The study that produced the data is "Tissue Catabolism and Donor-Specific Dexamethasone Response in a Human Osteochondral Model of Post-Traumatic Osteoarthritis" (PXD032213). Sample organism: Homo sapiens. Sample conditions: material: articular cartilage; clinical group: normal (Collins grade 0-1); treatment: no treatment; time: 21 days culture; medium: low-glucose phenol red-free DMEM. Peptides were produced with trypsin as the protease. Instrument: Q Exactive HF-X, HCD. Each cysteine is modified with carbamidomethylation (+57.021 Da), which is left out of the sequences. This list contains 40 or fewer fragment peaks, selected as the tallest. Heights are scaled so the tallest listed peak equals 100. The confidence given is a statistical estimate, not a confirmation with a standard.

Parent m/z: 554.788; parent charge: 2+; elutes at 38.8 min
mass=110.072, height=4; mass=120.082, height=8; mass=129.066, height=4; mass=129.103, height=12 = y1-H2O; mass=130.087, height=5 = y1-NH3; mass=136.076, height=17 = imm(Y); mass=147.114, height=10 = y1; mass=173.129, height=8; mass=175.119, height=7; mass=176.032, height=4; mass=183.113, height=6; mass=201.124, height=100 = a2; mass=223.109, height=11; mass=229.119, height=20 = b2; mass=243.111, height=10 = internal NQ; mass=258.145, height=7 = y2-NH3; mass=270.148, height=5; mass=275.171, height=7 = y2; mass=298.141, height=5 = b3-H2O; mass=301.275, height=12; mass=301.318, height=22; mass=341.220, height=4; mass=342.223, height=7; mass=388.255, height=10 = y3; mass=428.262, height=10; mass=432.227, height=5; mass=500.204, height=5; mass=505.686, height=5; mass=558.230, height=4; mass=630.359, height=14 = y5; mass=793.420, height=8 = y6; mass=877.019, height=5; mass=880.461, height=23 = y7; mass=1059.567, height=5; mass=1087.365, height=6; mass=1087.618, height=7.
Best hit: DLSYNQLQK
Estimated confidence: almost certain, 99%
Other possibilities: none close
Modifications: none; Molecular formula: C48H77N13O17; Calculated mass: 1107.5560 Da; Explained intensity: 61%; Backbone bonds with an ion: 6 of 8; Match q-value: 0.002; Taxon: Homo sapiens; Observed mass: 1107.561 Da; Peptide ends: one end was not made by the enzyme